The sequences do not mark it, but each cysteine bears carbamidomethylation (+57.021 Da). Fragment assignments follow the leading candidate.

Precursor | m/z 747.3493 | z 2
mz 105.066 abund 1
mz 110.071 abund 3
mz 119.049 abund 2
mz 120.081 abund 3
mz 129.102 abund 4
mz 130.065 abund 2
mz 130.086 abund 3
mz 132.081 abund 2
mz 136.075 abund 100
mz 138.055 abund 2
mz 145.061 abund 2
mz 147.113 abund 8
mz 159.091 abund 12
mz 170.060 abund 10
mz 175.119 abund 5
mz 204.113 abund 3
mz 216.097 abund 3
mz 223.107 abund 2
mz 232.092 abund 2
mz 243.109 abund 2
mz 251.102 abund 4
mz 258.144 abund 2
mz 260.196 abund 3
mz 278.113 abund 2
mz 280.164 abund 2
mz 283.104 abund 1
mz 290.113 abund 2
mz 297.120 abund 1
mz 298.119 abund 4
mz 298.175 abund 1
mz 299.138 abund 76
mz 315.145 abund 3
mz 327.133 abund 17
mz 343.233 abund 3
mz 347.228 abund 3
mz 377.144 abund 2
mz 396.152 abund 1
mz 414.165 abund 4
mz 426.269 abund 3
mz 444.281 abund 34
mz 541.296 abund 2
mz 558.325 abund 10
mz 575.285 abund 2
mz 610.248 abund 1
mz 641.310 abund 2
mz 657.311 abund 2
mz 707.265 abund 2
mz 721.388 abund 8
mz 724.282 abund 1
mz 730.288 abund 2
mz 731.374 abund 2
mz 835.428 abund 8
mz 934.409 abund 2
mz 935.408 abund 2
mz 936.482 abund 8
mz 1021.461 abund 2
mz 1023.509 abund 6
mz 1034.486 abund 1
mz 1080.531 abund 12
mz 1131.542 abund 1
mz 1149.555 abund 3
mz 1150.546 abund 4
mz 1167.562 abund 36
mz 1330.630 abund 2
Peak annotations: y(1)+ +K at 147.11, y(2)+ +L at 260.20, y(3)+ +S at 347.23, y(4)+ +P at 444.28, y(5)+ +N at 558.33, y(6)+ +Y at 721.39, y(7)+ +N at 835.43, y(8)+ +T at 936.48, y(9)+ +S at 1023.51, y(10)+ +G at 1080.53, y(11)+ +S at 1167.56, y(12)+ +Y at 1330.63, b(2)+ +YY at 327.13, b(3)+ +S at 414.17, y(1)-H2O+ at 129.10, y(1)-NH3+ at 130.09, y(4)-H2O+ at 426.27, y(5)-NH3+ at 541.30, y(11)-H2O+ at 1149.56, y(11)-NH3+ at 1150.55, y(11)-H2O++ at 575.29, b(3)-H2O+ at 396.15, a(2)+ at 299.14, SG internal at 145.06, TN internal at 216.10, YS-CO internal at 223.11, SGS internal at 232.09, YS internal at 251.10, NY internal at 278.11, PSL-H2O internal at 280.16, PSL internal at 298.18, imm Y at 136.08
Peptide: YYSGSTNYNPSLK
Match probability: 0.99
Modifications: none
Chemical formula: C67H96N16O23
Monoisotopic mass: 1492.6834 Da
Precursor error: +0.4 ppm
Cleavages seen: 12 of 12

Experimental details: The sample was obtained from Homo sapiens. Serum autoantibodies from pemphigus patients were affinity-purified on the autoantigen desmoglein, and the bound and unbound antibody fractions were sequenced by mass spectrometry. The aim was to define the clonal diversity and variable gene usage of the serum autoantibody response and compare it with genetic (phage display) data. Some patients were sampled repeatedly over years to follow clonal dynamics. Sample conditions: material: serum antibodies; clinical group: pemphigus; extract: desmoglein affinity column unbound fraction; method: LC-MS/MS, Q Exactive Plus. Fragment ions were generated by HCD.